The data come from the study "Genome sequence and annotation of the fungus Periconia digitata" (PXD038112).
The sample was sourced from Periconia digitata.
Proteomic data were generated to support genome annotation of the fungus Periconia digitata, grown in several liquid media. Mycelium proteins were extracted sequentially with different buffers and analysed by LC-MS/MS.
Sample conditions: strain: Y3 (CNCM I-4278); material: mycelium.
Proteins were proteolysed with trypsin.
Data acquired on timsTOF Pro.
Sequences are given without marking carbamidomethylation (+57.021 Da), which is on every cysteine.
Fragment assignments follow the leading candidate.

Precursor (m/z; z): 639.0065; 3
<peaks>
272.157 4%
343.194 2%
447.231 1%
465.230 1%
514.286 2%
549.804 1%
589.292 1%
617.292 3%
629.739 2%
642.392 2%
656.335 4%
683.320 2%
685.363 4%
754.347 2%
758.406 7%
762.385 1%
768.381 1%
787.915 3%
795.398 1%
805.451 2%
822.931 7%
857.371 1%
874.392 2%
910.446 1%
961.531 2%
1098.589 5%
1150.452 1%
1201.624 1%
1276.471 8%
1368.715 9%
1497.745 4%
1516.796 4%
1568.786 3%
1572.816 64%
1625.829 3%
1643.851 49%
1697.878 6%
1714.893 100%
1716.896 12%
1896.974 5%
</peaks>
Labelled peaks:
272.16 b3+
343.19 b4+
514.29 y5+
549.80 y10++
642.39 y6+
758.41 y14++
805.45 y7+
961.53 y9+
1098.59 y10+
1368.72 y13+
1572.82 y15+
1643.85 y16+
1697.88 y17-NH3+
1714.89 y17+
Best match: SIAAGFGNVHGVYKPGNVK
Estimated confidence: very strong, 99%
Modifications: none
Calculated monoisotopic mass: 1914.0112 Da
Precursor mass error: -7.0 ppm
Matched intensity: 77%
Backbone bonds with an ion: 10 of 18
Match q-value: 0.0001
Protein: Fructose-bisphosphate aldolase (PDIGIT_LOCUS13135, A0A9W4UQG6)
Position in protein: 218-236
Species: Periconia digitata
Observed mass: 1913.998 Da
Specificity: one end was not made by the enzyme
Order taken from the database: S1-I2, G7-V9, G11-V12, P15-K19